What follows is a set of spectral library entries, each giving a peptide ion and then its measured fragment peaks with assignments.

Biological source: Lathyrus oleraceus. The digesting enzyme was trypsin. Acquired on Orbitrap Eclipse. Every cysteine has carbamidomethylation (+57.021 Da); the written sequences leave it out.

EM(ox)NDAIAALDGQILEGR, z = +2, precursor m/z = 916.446
120.080 43
129.102 30
136.075 33
175.119 46 y1
195.076 45
213.086 38 b2-CH4SO
232.140 96 y2
259.075 97 b2-H2O
277.085 59 b2
301.115 55 internal NDA
361.183 75 y3
373.117 58 b3-H2O
414.199 28 internal NDAI
424.146 27
442.145 29
448.151 30 internal M(ox)NDA
471.119 47
474.268 70 y4
488.145 381 b4-H2O
506.156 40 b4
542.157 34
559.182 151 b5-H2O
560.168 41 b5-NH3
573.299 47
577.194 82 b5
587.352 60 y5
626.268 46
662.286 32 a6
672.266 46 b6-H2O
690.279 34 b6
743.302 31 b7-H2O
772.432 373 y7
887.457 233 y8
1000.542 308 y9
1071.579 448 y10
1142.617 999 y11
1255.702 335 y12
1326.737 139 y13
1441.767 34 y14
1555.809 57 y15
Certainty: almost certain